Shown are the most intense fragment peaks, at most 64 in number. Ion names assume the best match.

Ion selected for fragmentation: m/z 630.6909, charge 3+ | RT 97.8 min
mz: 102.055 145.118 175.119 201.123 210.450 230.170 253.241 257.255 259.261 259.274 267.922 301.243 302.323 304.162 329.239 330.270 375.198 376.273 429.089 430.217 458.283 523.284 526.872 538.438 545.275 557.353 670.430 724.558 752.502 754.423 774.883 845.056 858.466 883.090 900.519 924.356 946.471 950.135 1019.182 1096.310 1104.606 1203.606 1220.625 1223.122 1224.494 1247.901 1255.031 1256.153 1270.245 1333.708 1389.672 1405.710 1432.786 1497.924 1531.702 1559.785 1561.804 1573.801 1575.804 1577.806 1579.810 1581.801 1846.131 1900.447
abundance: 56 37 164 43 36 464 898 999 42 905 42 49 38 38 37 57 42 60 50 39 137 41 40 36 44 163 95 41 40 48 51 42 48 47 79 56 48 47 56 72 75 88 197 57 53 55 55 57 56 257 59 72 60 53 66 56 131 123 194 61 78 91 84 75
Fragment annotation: 102.055 is imm E; 175.119 is y1+; 230.170 is whole tag; 301.243 is a1+; 304.162 is y2+; 329.239 is b1+; 375.198 is y3+; 458.283 is b2+; 557.353 is b3+; 670.430 is b4+; 858.466 is b11++; 900.519 is b6+; 1203.606 is y8-NH3+; 1220.625 is y8+; 1333.708 is y9+; 1432.786 is y10+; 1561.804 is y11+
Candidate: (tmt)-VEVLTEEEK(tmt)AER (confidence 99%)
Modifications: a TMT 6/10/11-plex tag on the N-terminus and a TMT 6/10/11-plex tag on K9
Calculated monoisotopic mass: 1889.0512 Da
Matched intensity: 28%
Backbone bonds with an ion: 8 of 11
Organism: Mytilus galloprovincialis
Measured neutral mass: 1889.051 Da

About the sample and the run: Species of origin: Mytilus galloprovincialis. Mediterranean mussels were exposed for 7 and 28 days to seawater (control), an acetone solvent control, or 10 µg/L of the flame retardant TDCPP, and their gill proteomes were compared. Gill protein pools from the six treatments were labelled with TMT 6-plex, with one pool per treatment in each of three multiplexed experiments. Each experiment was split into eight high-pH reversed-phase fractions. Sample details: run type: fraction series; material: gills; mixed conditions: control, solvent control (acetone) and TDCPP 10 µg/L at 7 and 28 days; extract: high pH reversed-phase peptide fraction; fraction: fraction 1. The proteins underwent trypsin digestion. Instrument used: LTQ Orbitrap Elite.